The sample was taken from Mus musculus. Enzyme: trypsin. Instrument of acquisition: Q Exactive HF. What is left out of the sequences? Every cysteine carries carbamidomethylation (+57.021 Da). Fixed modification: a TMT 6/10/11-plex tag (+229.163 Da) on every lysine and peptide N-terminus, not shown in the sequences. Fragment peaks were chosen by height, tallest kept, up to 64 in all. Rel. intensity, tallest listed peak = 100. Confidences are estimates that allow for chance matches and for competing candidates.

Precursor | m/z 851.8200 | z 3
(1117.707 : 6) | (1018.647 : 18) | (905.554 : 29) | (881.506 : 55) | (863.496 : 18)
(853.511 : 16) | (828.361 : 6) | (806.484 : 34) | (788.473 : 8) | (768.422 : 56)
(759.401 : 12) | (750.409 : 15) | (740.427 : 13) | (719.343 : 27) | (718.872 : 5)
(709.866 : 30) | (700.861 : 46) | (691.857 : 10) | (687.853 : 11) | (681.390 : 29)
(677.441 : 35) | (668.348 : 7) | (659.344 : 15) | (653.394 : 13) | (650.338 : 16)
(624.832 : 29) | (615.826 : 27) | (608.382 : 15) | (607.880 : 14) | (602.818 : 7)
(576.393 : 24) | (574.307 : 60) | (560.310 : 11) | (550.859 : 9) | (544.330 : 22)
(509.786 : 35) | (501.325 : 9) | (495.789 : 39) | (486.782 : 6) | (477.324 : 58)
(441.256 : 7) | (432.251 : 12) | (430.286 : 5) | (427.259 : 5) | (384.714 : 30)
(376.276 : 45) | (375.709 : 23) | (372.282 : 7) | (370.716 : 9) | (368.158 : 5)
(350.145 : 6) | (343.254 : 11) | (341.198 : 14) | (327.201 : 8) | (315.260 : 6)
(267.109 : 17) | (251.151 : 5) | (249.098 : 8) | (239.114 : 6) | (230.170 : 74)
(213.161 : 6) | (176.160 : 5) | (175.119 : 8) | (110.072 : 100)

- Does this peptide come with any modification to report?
  No, none to report.

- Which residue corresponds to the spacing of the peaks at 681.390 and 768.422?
  The gap is 87.032, which matches serine (S), residue mass 87.032.

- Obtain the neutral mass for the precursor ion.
  2552.438 Da, which is the difference m/z − 1.00728 multiplied by 3.

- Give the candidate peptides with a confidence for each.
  {"LSGGHSLHETSTVLVETVTK": 0.99}

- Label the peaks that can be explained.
  y1 376.276
y2 477.324
y3 576.393
y4 677.441
y5 806.484
y6 905.554
y8 1117.707
y10(2+) 653.394
b1 343.254
b2 430.286
b4 544.330
b5 681.390
b5(2+) 341.198
b6 768.422
b6(2+) 384.714
b7 881.506
b7(2+) 441.256
b8(2+) 509.786
b9(2+) 574.307
b10(2+) 624.832
b11(2+) 668.348
b12(2+) 718.872
y5-H2O 788.473
b6-H2O 750.409
b6-H2O(2+) 375.709
b7-H2O 863.496
b7-H2O(2+) 432.251
b10-H2O(2+) 615.826
b11-H2O(2+) 659.344
b12-H2O(2+) 709.866
b13-H2O(2+) 759.401
a1 315.260
a6 740.427
a7 853.511
internal VL 213.161
internal HE-CO 239.114
internal HE-H2O 249.098
internal LH 251.151
internal HE 267.109
internal HET-H2O 350.145
internal HET 368.158
imm. H 110.072
cleaved tag 230.170